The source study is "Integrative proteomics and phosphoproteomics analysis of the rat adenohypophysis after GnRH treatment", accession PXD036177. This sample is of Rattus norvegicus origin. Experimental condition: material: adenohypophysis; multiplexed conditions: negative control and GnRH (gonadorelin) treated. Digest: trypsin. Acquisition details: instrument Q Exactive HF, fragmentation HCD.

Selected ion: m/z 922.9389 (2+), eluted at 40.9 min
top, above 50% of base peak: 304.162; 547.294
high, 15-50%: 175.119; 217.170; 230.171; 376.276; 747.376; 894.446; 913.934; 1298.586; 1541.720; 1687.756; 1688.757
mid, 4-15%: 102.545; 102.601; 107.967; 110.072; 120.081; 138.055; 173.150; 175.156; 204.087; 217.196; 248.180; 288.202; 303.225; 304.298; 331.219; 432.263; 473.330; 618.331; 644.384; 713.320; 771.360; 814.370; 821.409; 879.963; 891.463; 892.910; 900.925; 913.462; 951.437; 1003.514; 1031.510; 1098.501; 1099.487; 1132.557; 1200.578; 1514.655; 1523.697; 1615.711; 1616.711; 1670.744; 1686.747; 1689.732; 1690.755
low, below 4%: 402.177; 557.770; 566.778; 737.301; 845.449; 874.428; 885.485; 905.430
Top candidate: [TMT6plex]-TTDAEFHTFFDER [secure]
Monoisotopic mass: 1843.8580 Da
Explained intensity: 62%
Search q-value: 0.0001
Protein match: Prothrombin (F2, P18292)
Location: 311-323
Species: Rattus norvegicus
Matched peaks: imm. H = 110.072, imm. F = 120.081, y1 = 175.119, tag ion = 230.171, a1 = 303.225, y2 = 304.162, b1 = 331.219, b2 = 432.263, b3 = 547.294, b8-H2O++ = 557.770, b8++ = 566.778, b4 = 618.331, y5 = 713.320, b5 = 747.376, b11++ = 771.360, y6 = 814.370, b6 = 894.446, prec-H2O++ = 913.934, y7 = 951.437, b7 = 1031.510, y8 = 1098.501, b8 = 1132.557, y10 = 1298.586, y12 = 1514.655, b11-H2O = 1523.697, b11 = 1541.720, b12 = 1670.744